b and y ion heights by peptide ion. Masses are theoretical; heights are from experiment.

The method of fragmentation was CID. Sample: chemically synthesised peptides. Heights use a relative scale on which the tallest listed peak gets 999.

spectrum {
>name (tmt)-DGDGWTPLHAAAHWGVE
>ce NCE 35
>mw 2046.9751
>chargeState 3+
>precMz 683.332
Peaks
mz: 247.129; abundance: 38; label: y2
mz: 304.150; abundance: 25; label: y3
mz: 314.148; abundance: 13; label: y5^2+
mz: 345.197; abundance: 354; label: b1
mz: 349.666; abundance: 25; label: y6^2+
mz: 385.185; abundance: 13; label: y7^2+
mz: 402.219; abundance: 38; label: b2
mz: 489.233; abundance: 228; label: y9^2+
mz: 490.230; abundance: 329; label: y4
mz: 517.246; abundance: 329; label: b3
mz: 545.775; abundance: 38; label: y10^2+
mz: 574.267; abundance: 139; label: b4
mz: 594.301; abundance: 455; label: y11^2+
mz: 604.799; abundance: 304; label: b9^2+
mz: 627.289; abundance: 253; label: y5
mz: 640.317; abundance: 430; label: b10^2+
mz: 644.825; abundance: 304; label: y12^2+
mz: 675.836; abundance: 114; label: b11^2+
mz: 698.326; abundance: 114; label: y6
mz: 711.354; abundance: 531; label: b12^2+
mz: 737.865; abundance: 25; label: y13^2+
mz: 760.346; abundance: 228; label: b5
mz: 766.376; abundance: 544; label: y14^2+
mz: 769.363; abundance: 215; label: y7
mz: 779.884; abundance: 999; label: b13^2+
mz: 823.889; abundance: 126; label: y15^2+
mz: 840.400; abundance: 341; label: y8
mz: 852.400; abundance: 341; label: y16^2+
mz: 861.394; abundance: 506; label: b6
mz: 872.923; abundance: 177; label: b14^2+
mz: 901.434; abundance: 266; label: b15^2+
mz: 950.968; abundance: 177; label: b16^2+
mz: 958.447; abundance: 25; label: b7
mz: 977.459; abundance: 177; label: y9
mz: 1071.531; abundance: 228; label: b8
mz: 1090.543; abundance: 51; label: y10
mz: 1187.596; abundance: 114; label: y11
mz: 1208.590; abundance: 164; label: b9
mz: 1421.701; abundance: 25; label: b12
}

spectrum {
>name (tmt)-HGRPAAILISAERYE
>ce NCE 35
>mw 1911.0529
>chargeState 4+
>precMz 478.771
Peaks
mz: 148.060; abundance: 11; label: y1
mz: 298.637; abundance: 21; label: y4^2+
mz: 311.124; abundance: 42; label: y2
mz: 334.156; abundance: 96; label: y5^2+
mz: 349.220; abundance: 149; label: b8^3+
mz: 377.672; abundance: 617; label: y6^2+
mz: 386.915; abundance: 414; label: b9^3+
mz: 410.243; abundance: 372; label: b6^2+
mz: 415.926; abundance: 574; label: b10^3+
mz: 424.251; abundance: 106; label: b2
mz: 434.214; abundance: 670; label: y7^2+
mz: 439.605; abundance: 159; label: b11^3+
mz: 466.785; abundance: 563; label: b7^2+
mz: 467.225; abundance: 223; label: y3
mz: 482.619; abundance: 11; label: b12^3+
mz: 496.944; abundance: 11; label: y13^3+
mz: 515.951; abundance: 11; label: y14^3+
mz: 523.327; abundance: 999; label: b8^2+
mz: 534.653; abundance: 255; label: b13^3+
mz: 547.298; abundance: 21; label: y9^2+
mz: 580.352; abundance: 914; label: b3
mz: 582.817; abundance: 32; label: y10^2+
mz: 589.007; abundance: 510; label: b14^3+
mz: 596.267; abundance: 404; label: y4
mz: 623.385; abundance: 223; label: b10^2+
mz: 658.904; abundance: 64; label: b11^2+
mz: 667.305; abundance: 213; label: y5
mz: 754.337; abundance: 393; label: y6
mz: 773.423; abundance: 11; label: y14^2+
mz: 801.476; abundance: 11; label: b13^2+
mz: 867.421; abundance: 32; label: y7
}

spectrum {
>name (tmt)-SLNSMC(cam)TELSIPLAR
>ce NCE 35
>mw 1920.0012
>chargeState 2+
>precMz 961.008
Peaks
mz: 317.202; abundance: 185; label: b1
mz: 359.240; abundance: 62; label: y3
mz: 385.250; abundance: 12; label: y7^2+
mz: 430.286; abundance: 173; label: b2
mz: 456.293; abundance: 801; label: y4
mz: 500.295; abundance: 37; label: y9^2+
mz: 544.329; abundance: 370; label: b3
mz: 569.377; abundance: 185; label: y5
mz: 631.361; abundance: 370; label: b4
mz: 645.831; abundance: 25; label: y11^2+
mz: 656.409; abundance: 321; label: y6
mz: 689.347; abundance: 25; label: y12^2+
mz: 762.402; abundance: 370; label: b5
mz: 769.493; abundance: 999; label: y7
mz: 802.910; abundance: 62; label: y14^2+
mz: 898.536; abundance: 234; label: y8
mz: 922.432; abundance: 358; label: b6
mz: 999.583; abundance: 345; label: y9
mz: 1023.480; abundance: 173; label: b7
mz: 1152.523; abundance: 703; label: b8
mz: 1159.614; abundance: 456; label: y10
mz: 1265.607; abundance: 407; label: b9
mz: 1290.654; abundance: 271; label: y11
mz: 1352.639; abundance: 407; label: b10
mz: 1377.687; abundance: 382; label: y12
mz: 1465.723; abundance: 234; label: b11
mz: 1491.729; abundance: 481; label: y13
mz: 1562.776; abundance: 25; label: b12
mz: 1604.813; abundance: 197; label: y14
mz: 1675.860; abundance: 37; label: b13
mz: 1746.897; abundance: 111; label: b14
}

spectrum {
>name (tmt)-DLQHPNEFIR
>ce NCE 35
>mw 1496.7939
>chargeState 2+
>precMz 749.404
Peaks
mz: 288.203; abundance: 30; label: y2
mz: 345.197; abundance: 460; label: b1
mz: 410.729; abundance: 40; label: b5^2+
mz: 435.271; abundance: 210; label: y3
mz: 456.738; abundance: 40; label: y7^2+
mz: 458.281; abundance: 230; label: b2
mz: 467.751; abundance: 60; label: b6^2+
mz: 520.767; abundance: 10; label: y8^2+
mz: 532.272; abundance: 120; label: b7^2+
mz: 564.314; abundance: 80; label: y4
mz: 577.309; abundance: 150; label: y9^2+
mz: 586.340; abundance: 609; label: b3
mz: 605.806; abundance: 400; label: b8^2+
mz: 662.348; abundance: 220; label: b9^2+
mz: 678.357; abundance: 80; label: y5
mz: 723.399; abundance: 889; label: b4
mz: 775.410; abundance: 999; label: y6
mz: 820.451; abundance: 50; label: b5
mz: 912.469; abundance: 699; label: y7
mz: 934.494; abundance: 170; label: b6
mz: 1040.527; abundance: 190; label: y8
mz: 1063.537; abundance: 240; label: b7
mz: 1153.611; abundance: 609; label: y9
mz: 1210.605; abundance: 70; label: b8
mz: 1323.689; abundance: 310; label: b9
}

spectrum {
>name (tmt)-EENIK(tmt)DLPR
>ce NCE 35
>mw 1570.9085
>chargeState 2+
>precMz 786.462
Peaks
mz: 272.172; abundance: 30; label: y2
mz: 359.213; abundance: 50; label: b1
mz: 385.256; abundance: 490; label: y3
mz: 488.255; abundance: 60; label: b2
mz: 500.283; abundance: 20; label: y4
mz: 536.824; abundance: 20; label: b5^2+
mz: 542.837; abundance: 70; label: y7^2+
mz: 594.337; abundance: 300; label: b6^2+
mz: 602.298; abundance: 40; label: b3
mz: 607.359; abundance: 110; label: y8^2+
mz: 650.879; abundance: 110; label: b7^2+
mz: 699.406; abundance: 80; label: b8^2+
mz: 715.382; abundance: 40; label: b4
mz: 857.541; abundance: 40; label: y5
mz: 970.625; abundance: 30; label: y6
mz: 1072.640; abundance: 40; label: b5
mz: 1084.668; abundance: 80; label: y7
mz: 1187.667; abundance: 999; label: b6
mz: 1213.710; abundance: 50; label: y8
mz: 1300.751; abundance: 70; label: b7
mz: 1397.804; abundance: 30; label: b8
}

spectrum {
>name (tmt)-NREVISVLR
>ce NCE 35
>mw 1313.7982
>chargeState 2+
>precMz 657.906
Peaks
mz: 288.203; abundance: 34; label: y2
mz: 343.732; abundance: 23; label: y6^2+
mz: 344.213; abundance: 80; label: b1
mz: 364.716; abundance: 11; label: b4^2+
mz: 387.271; abundance: 46; label: y3
mz: 408.253; abundance: 23; label: y7^2+
mz: 421.258; abundance: 57; label: b5^2+
mz: 464.774; abundance: 138; label: b6^2+
mz: 474.303; abundance: 69; label: y4
mz: 486.303; abundance: 149; label: y8^2+
mz: 500.314; abundance: 310; label: b2
mz: 514.309; abundance: 425; label: b7^2+
mz: 570.851; abundance: 666; label: b8^2+
mz: 587.388; abundance: 115; label: y5
mz: 629.357; abundance: 425; label: b3
mz: 686.456; abundance: 287; label: y6
mz: 728.425; abundance: 46; label: b4
mz: 815.499; abundance: 368; label: y7
mz: 841.509; abundance: 103; label: b5
mz: 928.541; abundance: 69; label: b6
mz: 971.600; abundance: 57; label: y8
mz: 1027.610; abundance: 184; label: b7
mz: 1140.694; abundance: 999; label: b8
}

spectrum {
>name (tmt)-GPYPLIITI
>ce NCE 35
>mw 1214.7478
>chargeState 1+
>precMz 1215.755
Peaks
mz: 547.308; abundance: 210; label: b3
mz: 644.361; abundance: 20; label: b4
mz: 669.455; abundance: 40; label: y6
mz: 757.445; abundance: 470; label: b5
mz: 832.518; abundance: 20; label: y7
mz: 870.529; abundance: 999; label: b6
mz: 929.571; abundance: 50; label: y8
mz: 983.613; abundance: 859; label: b7
mz: 1084.660; abundance: 440; label: b8
}

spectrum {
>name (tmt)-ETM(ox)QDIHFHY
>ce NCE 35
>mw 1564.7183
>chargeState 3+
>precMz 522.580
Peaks
mz: 182.081; abundance: 174; label: y1
mz: 302.137; abundance: 261; label: y4^2+
mz: 319.140; abundance: 174; label: y2
mz: 358.679; abundance: 521; label: y5^2+
mz: 359.213; abundance: 304; label: b1
mz: 416.193; abundance: 174; label: y6^2+
mz: 460.260; abundance: 174; label: b2
mz: 466.208; abundance: 304; label: y3
mz: 480.222; abundance: 43; label: y7^2+
mz: 550.766; abundance: 521; label: b7^2+
mz: 603.267; abundance: 521; label: y4
mz: 604.264; abundance: 174; label: y9^2+
mz: 607.296; abundance: 348; label: b3
mz: 624.300; abundance: 261; label: b8^2+
mz: 692.829; abundance: 999; label: b9^2+
mz: 716.352; abundance: 217; label: y5
mz: 735.354; abundance: 43; label: b4
mz: 831.378; abundance: 217; label: y6
mz: 850.381; abundance: 521; label: b5
mz: 959.437; abundance: 43; label: y7
mz: 963.465; abundance: 130; label: b6
}